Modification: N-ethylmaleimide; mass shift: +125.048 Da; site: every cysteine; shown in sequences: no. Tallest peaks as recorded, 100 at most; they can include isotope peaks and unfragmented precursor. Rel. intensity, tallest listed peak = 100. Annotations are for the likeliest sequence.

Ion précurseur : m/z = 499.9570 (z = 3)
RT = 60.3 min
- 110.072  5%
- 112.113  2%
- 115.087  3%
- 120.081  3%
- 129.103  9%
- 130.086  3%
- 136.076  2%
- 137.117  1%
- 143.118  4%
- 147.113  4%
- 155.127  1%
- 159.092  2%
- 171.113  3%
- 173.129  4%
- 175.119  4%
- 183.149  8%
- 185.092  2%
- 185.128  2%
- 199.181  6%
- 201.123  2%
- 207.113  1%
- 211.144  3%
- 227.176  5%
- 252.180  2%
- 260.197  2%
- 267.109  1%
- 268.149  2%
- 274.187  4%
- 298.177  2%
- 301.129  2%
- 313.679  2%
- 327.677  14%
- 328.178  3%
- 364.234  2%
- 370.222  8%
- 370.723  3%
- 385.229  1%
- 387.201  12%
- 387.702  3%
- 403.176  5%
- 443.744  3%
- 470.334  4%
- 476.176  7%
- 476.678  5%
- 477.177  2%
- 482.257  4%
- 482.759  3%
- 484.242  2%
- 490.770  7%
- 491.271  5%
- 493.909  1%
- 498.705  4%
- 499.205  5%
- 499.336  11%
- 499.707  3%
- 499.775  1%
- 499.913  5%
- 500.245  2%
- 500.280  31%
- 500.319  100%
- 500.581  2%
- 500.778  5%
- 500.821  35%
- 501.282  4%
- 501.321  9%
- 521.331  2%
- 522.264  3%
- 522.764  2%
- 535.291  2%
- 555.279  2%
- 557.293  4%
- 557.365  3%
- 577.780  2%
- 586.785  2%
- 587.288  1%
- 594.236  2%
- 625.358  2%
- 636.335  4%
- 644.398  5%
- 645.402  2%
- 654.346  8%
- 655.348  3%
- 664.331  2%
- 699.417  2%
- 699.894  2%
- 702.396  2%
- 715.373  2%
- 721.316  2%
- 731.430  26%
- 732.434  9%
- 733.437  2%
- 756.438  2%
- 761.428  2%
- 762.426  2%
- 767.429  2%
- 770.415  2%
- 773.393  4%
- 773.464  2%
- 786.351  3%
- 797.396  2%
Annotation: 147.113 = y1 +K, 260.197 = y2 +L, 470.334 = y4 +PL, 557.365 = y5 +S, 644.398 = y6 +S, 731.430 = y7 +S, 699.894 = y13²⁺, 171.113 = b2 +VA, 557.293 = b5 +KEE, 654.346 = b6 +P, 327.677 = b6²⁺, 767.429 = b7 +I, 129.103 = y1-H2O, 130.086 = y1-NH3, 636.335 = b6-H2O, 143.118 = a2, 298.177 = PIS internal, 484.242 = KEEP internal, 328.178 = b6²⁺ isotope, 645.402 = y6 isotope, 655.348 = b6 isotope, 732.434 = y7 isotope, 733.437 = y7 2nd isotope
Interpretation: VAKEEPISSSPLLK [very strong]
Elemental formula: C67H116N16O22
Calculated monoisotopic mass: 1496.8450 Da
From protein: Dynactin subunit 4 (DCTN4-p62, Q7K130)
Position in protein: 372-385
Neutral mass: 1496.849 Da
Order not fixed by the main ion series: K3-E5, P11-L12

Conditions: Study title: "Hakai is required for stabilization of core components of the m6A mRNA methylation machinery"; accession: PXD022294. In terms of species, the sample is from Drosophila melanogaster. Conditions of this sample: strain: S2R+; material: cells; silac mix: Hakai knockdown (heavy) vs lacZ control knockdown (light), forward. Digestion protease: trypsin. The peptide ions were fragmented by HCD; the mass spectrometer was Q Exactive Plus.